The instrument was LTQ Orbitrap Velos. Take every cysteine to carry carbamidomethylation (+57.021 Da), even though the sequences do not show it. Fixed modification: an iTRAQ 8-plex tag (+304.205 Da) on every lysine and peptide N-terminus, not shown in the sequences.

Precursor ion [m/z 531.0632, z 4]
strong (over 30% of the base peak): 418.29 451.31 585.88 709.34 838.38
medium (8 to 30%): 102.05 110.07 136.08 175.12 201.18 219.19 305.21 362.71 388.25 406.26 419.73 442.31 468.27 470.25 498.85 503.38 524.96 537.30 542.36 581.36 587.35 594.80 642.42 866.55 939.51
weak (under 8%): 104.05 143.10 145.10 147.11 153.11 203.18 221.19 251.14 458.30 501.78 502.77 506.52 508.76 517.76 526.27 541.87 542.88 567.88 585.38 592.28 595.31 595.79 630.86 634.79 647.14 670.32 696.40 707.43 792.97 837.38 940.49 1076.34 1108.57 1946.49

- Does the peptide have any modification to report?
  Negative.

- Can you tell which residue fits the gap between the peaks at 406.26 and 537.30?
  Peak-to-peak difference 131.04; matches methionine (M), residue mass 131.04.

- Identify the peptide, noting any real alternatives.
  TMGDEISSLKK
Confidence in the match: secure

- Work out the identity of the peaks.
  102.05,imm E
104.05,imm M
305.21,cleaved tag
406.26,b(1)
442.31,y(2) 2+
451.31,y(1)
498.85,y(3) 2+
537.30,b(2)
542.36,y(4) 2+
585.88,y(5) 2+
642.42,y(6) 2+
709.34,b(4)
792.97,y(9) 2+
838.38,b(5)